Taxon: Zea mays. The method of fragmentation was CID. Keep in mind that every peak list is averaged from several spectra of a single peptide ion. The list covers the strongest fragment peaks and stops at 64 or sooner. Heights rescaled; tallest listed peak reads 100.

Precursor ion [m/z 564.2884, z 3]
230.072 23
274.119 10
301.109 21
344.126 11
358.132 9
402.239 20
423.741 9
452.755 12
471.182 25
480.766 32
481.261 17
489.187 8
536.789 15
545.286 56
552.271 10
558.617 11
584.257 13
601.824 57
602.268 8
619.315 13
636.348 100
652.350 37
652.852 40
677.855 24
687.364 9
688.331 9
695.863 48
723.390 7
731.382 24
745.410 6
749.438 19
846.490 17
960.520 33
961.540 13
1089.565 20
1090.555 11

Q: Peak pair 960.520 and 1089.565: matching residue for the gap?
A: Gap 129.045: glutamate (E), residue mass 129.043.

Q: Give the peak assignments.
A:
230.072 → b3
301.109 → b4
402.239 → y4
423.741 → y8++
471.182 → b6-H2O
480.766 → y10++
481.261 → y10++ iso1
489.187 → b6
545.286 → y11++
584.257 → b7-H2O
601.824 → y12++
602.268 → b7
619.315 → y6-NH3
636.348 → y6
652.350 → y13++
652.852 → y13++ iso1
695.863 → y14++
731.382 → y15++
749.438 → y7
846.490 → y8
960.520 → y10
1089.565 → y11
1090.555 → y11 iso1

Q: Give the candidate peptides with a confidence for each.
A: GGDASTIEGGPLPHLGGR (confidence 0.99)

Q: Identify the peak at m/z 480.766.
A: The peak at m/z 480.766 is y10++: the last 10 residues (GGPLPHLGGR), charge 2+.

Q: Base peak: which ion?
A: Peak at m/z 636.348, assigned y6: the last 6 residues (PHLGGR), charge 1+.